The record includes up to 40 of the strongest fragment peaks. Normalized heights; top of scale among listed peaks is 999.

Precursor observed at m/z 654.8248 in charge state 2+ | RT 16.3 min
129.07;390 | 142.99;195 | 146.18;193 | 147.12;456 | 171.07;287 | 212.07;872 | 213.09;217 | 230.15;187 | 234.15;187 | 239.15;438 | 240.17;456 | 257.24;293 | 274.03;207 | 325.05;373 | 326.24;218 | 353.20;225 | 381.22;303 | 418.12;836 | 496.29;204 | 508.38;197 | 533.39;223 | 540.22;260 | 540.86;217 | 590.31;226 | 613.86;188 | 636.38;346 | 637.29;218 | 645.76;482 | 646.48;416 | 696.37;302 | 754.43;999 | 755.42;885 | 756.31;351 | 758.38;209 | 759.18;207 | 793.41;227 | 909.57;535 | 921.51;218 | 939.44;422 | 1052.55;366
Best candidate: QQIENYDTAVK - 99%
Mods: none; Formula: C56H89N15O21; Error: -0.5 ppm; Share of listed intensity explained: 39%; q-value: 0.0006; Observed mass: 1307.635 Da; Residues the ladder does not order: E4-N5, T8-V10
Matched peaks: 129.07 is y1-18, 147.12 is y1, 239.15 is b2-18, 240.17 is b2-17, 257.24 is b2, 353.20 is b3-17, 418.12 is y4, 533.39 is y5, 645.76 is prec-18(2+), 696.37 is y6, 758.38 is b6-18, 793.41 is y7-17, 921.51 is y8-18, 939.44 is y8, 1052.55 is y9

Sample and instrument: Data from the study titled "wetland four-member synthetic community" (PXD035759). Sample conditions: organism: Ruminiclostridium cellulolyticum + Desulfovibrio vulgaris + Methanospirillum hungatei + Methanosaeta concilii; strain: H10 + Hildenborough + JF-1 + GP6; material: cells (quad-culture cell pellet); medium: modified VM medium with 10 g/L cellulose. Digestion protease: trypsin. Instrument: LTQ Orbitrap Elite, HCD. Fragment m/z values are accurate only to about 0.5.